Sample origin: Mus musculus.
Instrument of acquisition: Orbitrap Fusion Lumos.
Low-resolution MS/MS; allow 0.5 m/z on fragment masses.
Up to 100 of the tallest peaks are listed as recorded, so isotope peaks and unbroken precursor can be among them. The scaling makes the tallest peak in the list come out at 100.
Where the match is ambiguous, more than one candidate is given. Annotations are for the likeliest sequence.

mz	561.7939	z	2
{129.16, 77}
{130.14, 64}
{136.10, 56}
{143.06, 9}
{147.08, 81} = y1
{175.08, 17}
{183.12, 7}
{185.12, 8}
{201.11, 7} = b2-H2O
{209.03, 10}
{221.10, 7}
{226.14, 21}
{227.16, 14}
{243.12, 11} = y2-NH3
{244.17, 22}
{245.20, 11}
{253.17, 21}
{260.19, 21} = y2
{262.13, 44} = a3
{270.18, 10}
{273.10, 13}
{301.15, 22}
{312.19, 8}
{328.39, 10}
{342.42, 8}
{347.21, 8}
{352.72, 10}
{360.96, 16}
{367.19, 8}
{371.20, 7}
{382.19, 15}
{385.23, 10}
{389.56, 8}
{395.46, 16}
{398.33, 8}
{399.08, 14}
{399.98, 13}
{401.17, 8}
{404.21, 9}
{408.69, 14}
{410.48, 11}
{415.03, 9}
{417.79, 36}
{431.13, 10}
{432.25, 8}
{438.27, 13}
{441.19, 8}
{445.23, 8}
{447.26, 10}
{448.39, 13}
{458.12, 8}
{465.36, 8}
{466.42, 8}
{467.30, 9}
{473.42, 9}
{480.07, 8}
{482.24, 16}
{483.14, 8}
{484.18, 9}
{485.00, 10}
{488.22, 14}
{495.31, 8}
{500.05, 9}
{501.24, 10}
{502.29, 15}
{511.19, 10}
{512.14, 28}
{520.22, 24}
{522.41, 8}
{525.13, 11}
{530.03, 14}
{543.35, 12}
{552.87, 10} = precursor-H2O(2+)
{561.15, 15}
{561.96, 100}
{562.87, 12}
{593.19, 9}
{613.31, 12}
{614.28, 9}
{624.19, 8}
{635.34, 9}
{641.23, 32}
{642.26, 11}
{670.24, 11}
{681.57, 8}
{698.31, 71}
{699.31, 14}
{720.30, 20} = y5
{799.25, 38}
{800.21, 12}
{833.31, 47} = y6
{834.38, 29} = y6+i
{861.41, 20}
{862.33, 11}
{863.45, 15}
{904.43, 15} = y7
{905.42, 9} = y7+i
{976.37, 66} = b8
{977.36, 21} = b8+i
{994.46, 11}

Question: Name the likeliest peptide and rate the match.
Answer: FAAIS(+79.97)HRIK
Certainty: 0.99

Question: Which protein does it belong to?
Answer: Dystrophin (Dmd, P11531), residues 1766 to 1774.

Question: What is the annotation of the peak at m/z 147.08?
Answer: Peak m/z 147.08 -> y1: the last residue (K), charge 1+.